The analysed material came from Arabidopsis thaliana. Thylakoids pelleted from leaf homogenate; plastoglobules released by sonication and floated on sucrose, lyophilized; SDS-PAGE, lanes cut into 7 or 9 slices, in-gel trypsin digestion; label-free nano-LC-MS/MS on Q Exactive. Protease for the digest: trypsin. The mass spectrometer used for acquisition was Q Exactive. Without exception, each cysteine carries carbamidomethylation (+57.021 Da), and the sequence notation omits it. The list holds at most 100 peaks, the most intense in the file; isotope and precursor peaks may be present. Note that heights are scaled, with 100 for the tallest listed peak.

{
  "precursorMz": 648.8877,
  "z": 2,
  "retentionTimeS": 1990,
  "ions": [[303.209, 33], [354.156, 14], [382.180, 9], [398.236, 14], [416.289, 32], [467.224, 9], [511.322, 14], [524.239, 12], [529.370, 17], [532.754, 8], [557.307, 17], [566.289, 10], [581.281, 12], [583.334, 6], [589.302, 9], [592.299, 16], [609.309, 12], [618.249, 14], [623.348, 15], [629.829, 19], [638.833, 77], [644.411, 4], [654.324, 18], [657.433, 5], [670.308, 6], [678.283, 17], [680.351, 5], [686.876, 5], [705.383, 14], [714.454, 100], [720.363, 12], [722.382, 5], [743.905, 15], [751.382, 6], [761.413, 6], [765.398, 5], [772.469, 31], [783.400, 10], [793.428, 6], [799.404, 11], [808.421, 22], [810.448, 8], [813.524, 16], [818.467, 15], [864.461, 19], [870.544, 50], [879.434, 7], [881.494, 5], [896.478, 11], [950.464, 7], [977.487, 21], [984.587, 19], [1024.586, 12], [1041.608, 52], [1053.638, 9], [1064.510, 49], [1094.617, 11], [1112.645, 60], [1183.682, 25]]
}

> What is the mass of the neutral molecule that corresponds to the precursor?
Computed: 1295.761 Da. Method: (m/z − 1.00728) × 2.

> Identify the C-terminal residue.
Lysine, K.

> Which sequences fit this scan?
IAAGNGVGQILVGK, 0.99

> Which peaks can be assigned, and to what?
416.289: y(4), 467.224: b(6)-NH3, 529.370: y(5), 657.433: y(6), 714.454: y(7), 751.382: b(9)-NH3, 813.524: y(8), 864.461: b(10)-NH3, 870.544: y(9), 881.494: b(10), 984.587: y(10), 1024.586: y(11)-NH3, 1041.608: y(11), 1112.645: y(12), 1183.682: y(13)

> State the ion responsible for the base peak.
m/z 714.454 is assigned as y(7), that is, the last 7 residues (GQILVGK), charge 1+.